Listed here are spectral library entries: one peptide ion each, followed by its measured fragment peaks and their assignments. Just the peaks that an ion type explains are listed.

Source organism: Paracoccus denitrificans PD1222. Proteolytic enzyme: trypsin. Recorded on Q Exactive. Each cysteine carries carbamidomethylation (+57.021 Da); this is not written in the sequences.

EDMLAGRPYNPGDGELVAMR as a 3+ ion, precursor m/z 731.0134
155.082 9 PG internal
171.112 7 VA internal
175.119 47 y1
217.081 21 a2
217.137 20 ML-CO internal
227.067 40 b2-H2O
245.077 100 b2
245.131 9 ML internal
270.109 20 PGD internal
285.167 8 AGR internal
327.128 6 PGDG internal
358.109 37 b3-H2O
376.118 47 b3
377.197 30 y3
471.192 12 b4-H2O
476.263 20 y4
522.762 32 y10²⁺
589.354 37 y5
775.412 54 y7
816.401 54 y15²⁺
851.919 90 y16²⁺
890.441 33 y8
908.469 37 y17²⁺
947.459 32 y9
1015.475 8 b9-H2O
1044.514 43 y10
1129.513 25 b10-H2O
1147.521 33 b10
1158.554 8 y11
Confidence: 99%